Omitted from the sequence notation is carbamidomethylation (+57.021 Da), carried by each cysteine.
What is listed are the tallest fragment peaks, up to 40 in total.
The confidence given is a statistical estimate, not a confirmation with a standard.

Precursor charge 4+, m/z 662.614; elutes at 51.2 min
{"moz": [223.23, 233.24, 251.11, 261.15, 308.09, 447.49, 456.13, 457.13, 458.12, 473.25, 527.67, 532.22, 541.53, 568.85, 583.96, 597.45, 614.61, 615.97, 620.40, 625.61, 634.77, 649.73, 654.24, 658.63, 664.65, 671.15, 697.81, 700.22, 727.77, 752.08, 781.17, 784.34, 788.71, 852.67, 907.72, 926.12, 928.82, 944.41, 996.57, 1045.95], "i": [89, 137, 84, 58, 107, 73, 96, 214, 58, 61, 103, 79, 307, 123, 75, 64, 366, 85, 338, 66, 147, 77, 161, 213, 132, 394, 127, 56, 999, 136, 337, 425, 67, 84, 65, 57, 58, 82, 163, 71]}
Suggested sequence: LGHSYVGTEHILLGLIREGEGVAAR (99%)
Modifications: none | Monoisotopic mass: 2646.4242 Da | Backbone bonds with an ion: 9 of 24 | Protein: Negative regulator of genetic competence ClpC/MecB (clpC, P37571) | Position in protein: 98-122 | Measured neutral mass: 2646.427 Da
Labelled peaks: y5 = 473.25 | y12^2+ = 614.61 | y13^2+ = 671.15 | y14^2+ = 727.77 | y15^2+ = 784.34 | y19^3+ = 664.65 | y20^2+ = 1045.95 | y21^3+ = 752.08 | y22^3+ = 781.17 | b3 = 308.09 | b10^2+ = 541.53 | b12^2+ = 654.24 | y5-NH3 = 456.13 | y16^3+ or b16^3+ = 568.85 | y16^2+ or b16^2+ = 852.67 | y9 or b9 = 944.41

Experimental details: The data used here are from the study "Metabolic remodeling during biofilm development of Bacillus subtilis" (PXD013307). Sample species: Bacillus subtilis subsp. subtilis NCIB 3610 = ATCC 6051 = DSM 10. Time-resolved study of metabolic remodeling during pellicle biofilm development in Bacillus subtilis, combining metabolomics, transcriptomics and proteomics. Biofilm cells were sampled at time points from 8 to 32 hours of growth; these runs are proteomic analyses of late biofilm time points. Conditions of this sample: strain: NCIB 3610; material: pellicle biofilm cells; time: 28 h. The digestion used trypsin. These are HCD spectra. MS2 resolution: low (0.5 m/z tolerance).